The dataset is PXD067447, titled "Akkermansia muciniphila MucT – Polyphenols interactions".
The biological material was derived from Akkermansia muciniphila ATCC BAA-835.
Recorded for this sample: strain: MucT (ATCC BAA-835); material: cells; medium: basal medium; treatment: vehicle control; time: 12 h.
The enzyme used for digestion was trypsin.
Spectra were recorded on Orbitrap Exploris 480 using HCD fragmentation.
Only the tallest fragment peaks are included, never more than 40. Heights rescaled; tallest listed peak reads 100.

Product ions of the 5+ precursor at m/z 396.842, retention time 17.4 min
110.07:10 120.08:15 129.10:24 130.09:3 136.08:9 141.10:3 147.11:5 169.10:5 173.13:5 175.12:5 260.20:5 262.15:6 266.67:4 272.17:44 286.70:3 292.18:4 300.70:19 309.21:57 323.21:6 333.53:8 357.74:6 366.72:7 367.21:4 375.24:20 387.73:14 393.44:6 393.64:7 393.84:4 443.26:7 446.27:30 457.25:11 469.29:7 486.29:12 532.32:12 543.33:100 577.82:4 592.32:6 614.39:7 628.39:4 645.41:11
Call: LRSQKHYLQLVKPELK - highly likely
Mods: none
Calculated monoisotopic mass: 1979.1680 Da
Share of listed intensity explained: 24%
Bonds covered: 6 of 15
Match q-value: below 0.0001
Source protein: Polyprenyl synthetase (Amuc_1597, B2ULN0)
Residues: 9-24
Organism: Akkermansia muciniphila
Observed mass: 1979.174 Da
Order not fixed by the main ion series: L1-Y7, L8-Q9, L10-V11, P13-E14
Fragment assignments:
  129.10 y1-H2O
  486.29 y4
  457.25 b7^2+
  110.07 imm(H)
  136.08 imm(Y)
  366.72 b6-H2O^2+
  469.29 y8-NH3^2+
  614.39 y5
  393.64 precursor-NH3^5+ isotope
  393.44 precursor-NH3^5+
  147.11 y1
  260.20 y2
  393.84 precursor-NH3^5+ 2nd isotope
  577.82 b9^2+
  367.21 b6-NH3^2+
  130.09 y1-NH3
Likely also present: KKQLFPAISR, charge 3, m/z 396.58; its peaks: y1 175.12, y2 262.15, y3 375.24, y4 446.27, y5 543.33, b5 645.41